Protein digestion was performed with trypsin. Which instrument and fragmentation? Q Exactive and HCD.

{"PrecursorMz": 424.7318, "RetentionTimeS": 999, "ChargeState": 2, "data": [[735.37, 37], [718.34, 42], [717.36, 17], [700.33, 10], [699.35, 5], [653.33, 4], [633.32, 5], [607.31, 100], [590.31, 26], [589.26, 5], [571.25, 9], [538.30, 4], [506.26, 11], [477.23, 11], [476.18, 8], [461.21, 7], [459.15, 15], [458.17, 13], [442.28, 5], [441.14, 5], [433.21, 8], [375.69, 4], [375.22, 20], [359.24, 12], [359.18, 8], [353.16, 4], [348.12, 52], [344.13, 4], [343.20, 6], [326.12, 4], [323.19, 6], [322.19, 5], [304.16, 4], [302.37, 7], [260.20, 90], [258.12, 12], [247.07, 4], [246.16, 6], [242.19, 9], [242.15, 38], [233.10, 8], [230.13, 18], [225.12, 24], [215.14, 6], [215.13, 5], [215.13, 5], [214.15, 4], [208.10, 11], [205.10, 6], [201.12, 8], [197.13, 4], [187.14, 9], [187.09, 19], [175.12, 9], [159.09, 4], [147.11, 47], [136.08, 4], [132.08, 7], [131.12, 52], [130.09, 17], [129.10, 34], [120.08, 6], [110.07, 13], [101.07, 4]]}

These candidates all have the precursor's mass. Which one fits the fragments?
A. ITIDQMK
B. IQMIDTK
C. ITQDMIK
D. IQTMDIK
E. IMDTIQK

Choose D, IQTMDIK. In terms of matched b and y ions, the counts are 3 for A, 5 for B, 7 for C, 10 for D and 3 for E.

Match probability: 99%
Ion assignments:
101.07	imm Q
129.10	y1-H2O
130.09	y1-NH3
147.11	y1
205.10	int(TM-CO)
214.15	a2
225.12	b2-NH3
233.10	int(TM)
242.15	b2
242.19	y2-H2O
247.07	int(MD)
260.20	y2
304.16	y5 2+
343.20	b3
348.12	int(TMD)
359.18	y6-H2O 2+
375.22	y3
461.21	int(TMDI)
476.18	int(QTMD)
506.26	y4
571.25	b5-H2O
589.26	b5
607.31	y5
717.36	y6-H2O
718.34	y6-NH3
735.37	y6